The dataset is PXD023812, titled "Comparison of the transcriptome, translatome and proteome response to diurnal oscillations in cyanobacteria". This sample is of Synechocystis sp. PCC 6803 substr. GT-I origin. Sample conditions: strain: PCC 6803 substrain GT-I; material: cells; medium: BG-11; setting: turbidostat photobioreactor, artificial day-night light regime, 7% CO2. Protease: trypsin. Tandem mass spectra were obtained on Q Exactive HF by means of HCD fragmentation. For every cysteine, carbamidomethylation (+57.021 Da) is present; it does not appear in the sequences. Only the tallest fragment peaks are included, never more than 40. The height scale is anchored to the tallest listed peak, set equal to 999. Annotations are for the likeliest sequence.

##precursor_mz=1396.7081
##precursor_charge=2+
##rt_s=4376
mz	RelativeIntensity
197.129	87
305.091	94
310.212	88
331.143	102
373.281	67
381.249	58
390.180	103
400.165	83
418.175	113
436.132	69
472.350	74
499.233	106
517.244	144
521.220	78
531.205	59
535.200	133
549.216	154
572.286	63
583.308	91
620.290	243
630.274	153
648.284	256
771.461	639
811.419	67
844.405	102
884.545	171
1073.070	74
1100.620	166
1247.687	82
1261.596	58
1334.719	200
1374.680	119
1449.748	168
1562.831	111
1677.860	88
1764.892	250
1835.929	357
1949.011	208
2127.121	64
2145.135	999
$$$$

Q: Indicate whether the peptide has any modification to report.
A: No, nothing to report.

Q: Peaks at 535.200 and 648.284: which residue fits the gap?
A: Taking the difference yields 113.084, in agreement with leucine or isoleucine (L/I), residue mass 113.084.

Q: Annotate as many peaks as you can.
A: 373.281: y3 | 472.350: y4 | 771.461: y7 | 884.545: y8 | 1100.620: y10 | 1247.687: y11 | 1334.719: y12 | 1449.748: y13 | 1562.831: y14 | 1677.860: y15 | 1764.892: y16 | 1835.929: y17 | 1949.011: y18 | 2145.135: y20 | 1073.070: y20^2+ | 535.200: b5 | 648.284: b6 | 844.405: b8 | 2127.121: y20-18 | 630.274: b6-18 | 620.290: a6 | 197.129: internal PV | 305.091: internal SCG | 310.212: internal IPV | 331.143: internal CGI | 381.249: internal PVIA | 418.175: internal SCGI | 436.132: internal MSCG | 583.308: internal PVIASD

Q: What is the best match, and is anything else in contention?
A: VMSCGIPVIASDIDSFSELPSDVLLK, almost certain

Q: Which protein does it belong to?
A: Slr1063 protein (slr1063, P72899), residues 609 to 634.

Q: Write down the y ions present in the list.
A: y3, y4, y7, y8, y10, y11, y12, y13, y14, y15, y16, y17, y18 and y20.

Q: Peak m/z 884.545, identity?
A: The ion observed at m/z 884.545 is y8. It represents the last 8 residues (LPSDVLLK), charge 1+.

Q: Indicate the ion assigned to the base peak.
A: The peak at m/z 2145.135 is y20: the last 20 residues (PVIASDIDSFSELPSDVLLK), charge 1+.